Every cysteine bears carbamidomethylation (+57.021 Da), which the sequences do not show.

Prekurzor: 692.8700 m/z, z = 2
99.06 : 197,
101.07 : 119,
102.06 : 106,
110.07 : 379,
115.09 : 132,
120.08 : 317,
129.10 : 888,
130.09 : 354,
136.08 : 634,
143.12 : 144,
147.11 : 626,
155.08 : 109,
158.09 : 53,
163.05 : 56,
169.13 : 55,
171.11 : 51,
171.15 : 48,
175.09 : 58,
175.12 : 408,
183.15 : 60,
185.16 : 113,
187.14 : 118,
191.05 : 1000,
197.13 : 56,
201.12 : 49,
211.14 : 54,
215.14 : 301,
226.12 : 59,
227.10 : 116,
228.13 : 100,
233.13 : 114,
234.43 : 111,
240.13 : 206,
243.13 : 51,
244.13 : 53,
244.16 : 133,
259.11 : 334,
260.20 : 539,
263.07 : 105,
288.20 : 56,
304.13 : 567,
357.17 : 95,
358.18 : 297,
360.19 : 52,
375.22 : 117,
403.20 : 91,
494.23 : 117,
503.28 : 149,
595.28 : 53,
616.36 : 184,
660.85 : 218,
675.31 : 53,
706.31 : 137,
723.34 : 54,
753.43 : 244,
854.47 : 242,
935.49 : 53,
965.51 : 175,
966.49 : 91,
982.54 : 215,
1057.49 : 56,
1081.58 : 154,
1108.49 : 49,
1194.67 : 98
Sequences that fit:
#1 (+43.01)-M(+15.99)LVQTHLQDLK (prob. 0.99)
Modified residues: carbamylation on the N-terminus and oxidation on M1
Matched intensity: 56%
Source protein: Septin-1 (SEPTIN1, Q8WYJ6)
Residues: 273-283
Order not shown by the fragments: none
Interpreted peaks: imm(Q) = 101.07 | imm(H) = 110.07 | y1-H2O = 129.10 | y1-NH3 = 130.09 | y1 = 147.11 | a1 = 163.05 | b1 = 191.05 | internal VQ = 228.13 | b2-CH4SO = 240.13 | y2 = 260.20 | b2 = 304.13 | internal LQD = 357.17 | y3 = 375.22 | b3 = 403.20 | internal HLQD = 494.23 | y4 = 503.28 | y5 = 616.36 | y6 = 753.43 | y7 = 854.47 | y8-NH3 = 965.51 | y8 = 982.54 | y9 = 1081.58 | y10 = 1194.67

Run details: The sample was obtained from Homo sapiens. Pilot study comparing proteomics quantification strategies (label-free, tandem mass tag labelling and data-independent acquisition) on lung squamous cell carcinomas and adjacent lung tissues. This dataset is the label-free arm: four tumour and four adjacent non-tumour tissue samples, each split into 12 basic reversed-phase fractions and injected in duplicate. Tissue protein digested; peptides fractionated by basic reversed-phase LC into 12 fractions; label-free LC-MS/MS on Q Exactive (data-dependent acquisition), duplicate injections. Sample conditions: material: lung tissue; clinical group: lung squamous cell carcinoma tumor; method: label-free LC-MS/MS, Q Exactive, basic reversed-phase fractionation; fraction: bRPLC fraction 09. Enzyme: trypsin. Fragment ions were generated by HCD.